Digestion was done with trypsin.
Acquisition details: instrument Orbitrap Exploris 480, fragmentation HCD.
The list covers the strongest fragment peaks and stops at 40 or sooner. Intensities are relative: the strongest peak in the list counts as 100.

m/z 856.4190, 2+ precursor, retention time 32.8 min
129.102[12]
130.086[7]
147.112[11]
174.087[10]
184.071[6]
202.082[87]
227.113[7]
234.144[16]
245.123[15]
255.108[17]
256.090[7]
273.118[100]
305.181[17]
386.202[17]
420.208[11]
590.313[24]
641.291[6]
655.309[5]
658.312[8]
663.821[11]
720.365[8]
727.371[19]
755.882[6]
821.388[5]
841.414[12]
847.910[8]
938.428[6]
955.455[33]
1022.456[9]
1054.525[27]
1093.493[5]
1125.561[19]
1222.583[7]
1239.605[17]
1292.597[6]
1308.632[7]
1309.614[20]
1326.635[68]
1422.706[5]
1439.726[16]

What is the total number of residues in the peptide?
Number of residues: 17.

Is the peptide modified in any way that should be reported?
Modifications to report: none.

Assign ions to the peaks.
147.112: y1 +K
234.144: y2 +S
305.181: y3 +A
420.208: y4 +D
590.313: y6 +GL
727.371: y7 +H
841.414: y8 +N
955.455: y9 +N
1054.525: y10 +V
1125.561: y11 +A
1239.605: y12 +N
1326.635: y13 +S
663.821: y13++
1439.726: y14 +I
720.365: y14++
755.882: y15++ +A
202.082: b2 +NS
273.118: b3 +A
386.202: b4 +I
658.312: b7 +SNA
129.102: y1-H2O
130.086: y1-NH3
938.428: y9-NH3
1222.583: y12-NH3
1308.632: y13-H2O
1309.614: y13-NH3
655.309: y13-NH3++
184.071: b2-H2O
255.108: b3-H2O
256.090: b3-NH3
641.291: b7-NH3
174.087: a2
245.123: a3
847.910: parent-NH3++

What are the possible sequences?
NSAISNAVNNHGLDASK - firm, 99%